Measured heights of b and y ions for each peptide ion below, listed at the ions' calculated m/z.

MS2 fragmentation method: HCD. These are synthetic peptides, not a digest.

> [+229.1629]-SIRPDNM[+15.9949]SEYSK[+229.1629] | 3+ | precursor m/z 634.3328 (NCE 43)
#1 293.697[13] [b3++]
#2 317.202[16] [b1]
#3 376.276[29] [y1]
#4 399.737[100] [b5++]
#5 430.286[14] [b2]
#6 456.759[13] [b6++]
#7 463.308[49] [y2]
#8 586.387[4] [b3]
#9 626.371[35] [y3]
#10 638.314[2] [b9++]
#11 755.414[21] [y4]
#12 798.467[14] [b5]
#13 842.446[24] [y5]
#14 912.510[3] [b6]

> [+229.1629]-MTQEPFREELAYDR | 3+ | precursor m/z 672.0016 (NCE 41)
#1 175.119[100] [y1]
#2 290.146[6] [y2]
#3 361.211[19] [b1]
#4 453.209[6] [y3]
#5 462.258[22] [b2]
#6 524.246[14] [y4]
#7 526.262[3] [y8++]
#8 560.295[4] [b7++]
#9 590.317[29] [b3]
#10 599.796[1] [y9++]
#11 624.816[3] [b8++]
#12 637.330[18] [y5]
#13 648.323[21] [y10++]
#14 689.337[25] [b9++]
#15 719.360[42] [b4]
#16 745.879[9] [b10++]
#17 766.373[13] [y6]
#18 781.398[8] [b11++]
#19 816.412[4] [b5]
#20 827.397[4] [y13++]
#21 895.416[16] [y7]
#22 920.443[6] [b13++]
#23 963.481[3] [b6]
#24 1377.667[2] [b9]
#25 1561.788[1] [b11]

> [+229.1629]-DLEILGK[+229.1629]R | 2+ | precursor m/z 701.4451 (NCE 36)
#1 175.119[30] [y1]
#2 345.197[41] [b1]
#3 408.287[12] [y5++]
#4 458.281[11] [b2]
#5 472.808[1] [y6++]
#6 529.350[100] [y7++]
#7 532.377[3] [y2]
#8 587.324[37] [b3]
#9 589.398[11] [y3]
#10 614.389[15] [b7++]
#11 700.408[17] [b4]
#12 702.482[14] [y4]
#13 813.492[13] [b5]
#14 815.566[21] [y5]
#15 870.513[5] [b6]
#16 944.609[13] [y6]
#17 1057.693[35] [y7]

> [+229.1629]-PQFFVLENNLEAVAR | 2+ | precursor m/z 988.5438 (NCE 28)
#1 175.119[67] [y1]
#2 246.156[17] [y2]
#3 416.262[83] [y4]
#4 455.282[83] [b2]
#5 602.350[83] [b3]
#6 749.418[83] [b4]
#7 772.431[33] [y7]
#8 848.487[100] [b5]
#9 886.474[67] [y8]
#10 961.571[67] [b6]
#11 1015.517[50] [y9]
#12 1090.613[50] [b7]
#13 1128.601[67] [y10]
#14 1204.656[17] [b8]
#15 1227.669[67] [y11]
#16 1318.699[17] [b9]
#17 1374.738[67] [y12]
#18 1521.806[50] [y13]
#19 1560.826[17] [b11]

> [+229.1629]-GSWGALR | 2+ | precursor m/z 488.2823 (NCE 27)
#1 175.119[100] [y1]
#2 287.192[5] [b1]
#3 288.203[3] [y2]
#4 345.190[2] [y6++]
#5 374.224[6] [b2]
#6 416.262[4] [y4]
#7 560.303[6] [b3]
#8 602.341[3] [y5]
#9 617.324[15] [b4]
#10 688.362[53] [b5]
#11 689.373[15] [y6]
#12 801.446[32] [b6]